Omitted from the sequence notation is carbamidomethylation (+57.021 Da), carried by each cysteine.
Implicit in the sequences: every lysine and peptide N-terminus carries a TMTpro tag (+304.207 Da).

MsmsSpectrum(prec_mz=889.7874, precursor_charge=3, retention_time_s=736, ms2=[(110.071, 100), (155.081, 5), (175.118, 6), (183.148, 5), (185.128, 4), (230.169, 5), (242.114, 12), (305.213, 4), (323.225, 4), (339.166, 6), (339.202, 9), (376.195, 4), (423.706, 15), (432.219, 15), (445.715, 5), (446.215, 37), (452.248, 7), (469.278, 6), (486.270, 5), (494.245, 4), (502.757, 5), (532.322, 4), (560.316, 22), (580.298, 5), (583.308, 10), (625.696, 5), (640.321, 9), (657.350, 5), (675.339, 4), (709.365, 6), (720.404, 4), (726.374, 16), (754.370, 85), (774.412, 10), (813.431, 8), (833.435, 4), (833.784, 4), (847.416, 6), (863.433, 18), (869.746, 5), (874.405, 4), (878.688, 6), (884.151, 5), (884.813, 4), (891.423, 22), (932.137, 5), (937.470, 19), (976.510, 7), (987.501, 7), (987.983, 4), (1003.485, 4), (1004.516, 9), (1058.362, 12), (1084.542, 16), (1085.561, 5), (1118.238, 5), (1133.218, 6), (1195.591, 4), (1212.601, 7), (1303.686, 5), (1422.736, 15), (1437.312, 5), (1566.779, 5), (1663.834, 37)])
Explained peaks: {"175.12": "y1+ +R", "376.20": "y3+ +NS", "560.32": "y5+ +AI", "675.34": "y6+ +D", "774.41": "y7+ +V", "937.47": "y8+ +Y", "1084.54": "y9+ +F", "1212.60": "y10+ +Q", "1422.74": "y12+ +PL", "1566.78": "y14+ +GS", "1663.83": "y15+ +P", "583.31": "b2+ +YD", "640.32": "b3+ +G", "754.37": "b4+ +N", "891.42": "b5+ +H", "446.22": "b5++", "1004.52": "b6+ +I", "502.76": "b6++", "1195.59": "y10-NH3+", "874.41": "b5-NH3+", "987.50": "b6-NH3+", "494.25": "b6-NH3++", "726.37": "a4+", "863.43": "a5+", "976.51": "a6+", "155.08": "int PG", "185.13": "int AI", "242.11": "int PGS", "339.17": "int PGSP", "339.20": "int PLQ", "452.25": "int PGSPL", "486.27": "int PLQF", "110.07": "imm H", "305.21": "intact tag"}
Candidate: YDGNHIPGSPLQFYVDAINSR (almost certain, 99%)
Mods: only the fixed ones | Elemental formula: C114[13C]7H180N30[15N]2O36 | Mass error: -0.4 ppm | Explained intensity: 75% | Bonds covered: 15 of 20 | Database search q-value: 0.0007 | From protein: Filamin-C (FLNC, Q14315) | Protein positions: 1840-1860 | Organism: Homo sapiens | Neutral mass: 2666.340 Da

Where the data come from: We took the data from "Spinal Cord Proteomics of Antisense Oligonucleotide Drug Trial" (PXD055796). Organism of origin: Homo sapiens. Conditions of this sample: run type: fraction series; material: spinal cord tissue; extract: high-pH reversed-phase peptide fraction; fraction: 06. Proteins were subjected to digestion with trypsin. MS2 spectra: HCD, acquired on Orbitrap Astral.